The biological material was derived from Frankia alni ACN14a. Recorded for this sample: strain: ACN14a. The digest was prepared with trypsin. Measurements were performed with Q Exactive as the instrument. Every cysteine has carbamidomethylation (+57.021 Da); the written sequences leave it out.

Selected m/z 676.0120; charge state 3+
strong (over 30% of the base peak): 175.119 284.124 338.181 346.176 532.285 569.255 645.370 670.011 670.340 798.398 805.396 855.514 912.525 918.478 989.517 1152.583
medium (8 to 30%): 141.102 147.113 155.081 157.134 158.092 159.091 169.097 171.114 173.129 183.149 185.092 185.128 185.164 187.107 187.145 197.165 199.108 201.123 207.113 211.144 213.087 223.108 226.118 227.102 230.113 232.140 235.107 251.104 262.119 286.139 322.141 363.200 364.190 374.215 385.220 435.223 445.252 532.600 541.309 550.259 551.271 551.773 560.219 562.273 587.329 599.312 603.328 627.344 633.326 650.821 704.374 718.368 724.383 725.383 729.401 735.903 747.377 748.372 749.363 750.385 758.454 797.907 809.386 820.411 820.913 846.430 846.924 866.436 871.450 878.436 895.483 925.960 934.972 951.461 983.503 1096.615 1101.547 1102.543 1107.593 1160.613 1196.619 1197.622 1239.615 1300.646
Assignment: IGDPADPTVTM[Oxidation]GPLISAAQR (prob. 99%)
Mods: oxidation on M11
Mass error: -2.9 ppm
Explained intensity: 28%
Source protein: Aldehyde dehydrogenase (FRAAL4196, Q0RI34)
Species: Frankia alni
Observed mass: 2025.014 Da
Fragment assignments:
| m/z | ion |
|---|---|
| 158.092 | y1-NH3 |
| 171.114 | b2 |
| 175.119 | y1 |
| 230.113 | internal SAA |
| 284.124 | internal DPA |
| 286.139 | b3 |
| 374.215 | y3 |
| 445.252 | y4 |
| 532.285 | y5 |
| 569.255 | b6 |
| 645.370 | y6 |
| 670.011 | p-H2O+++ |
| 670.340 | p-NH3+++ |
| 729.401 | y14++ |
| 758.454 | y7 |
| 855.514 | y8 |
| 866.436 | b9 |
| 912.525 | y9 |
| 1096.615 | y11-CH4SO |
| 1160.613 | y11 |
Another precursor seems to contribute: LSYALSDEDLVK (2+, m/z 676.85): y1 147.113, b2 201.123, b3 364.190, b4 435.223, y6 718.368, y7 805.396, y8 918.478, y9 989.517, y10 1152.583, y11 1239.615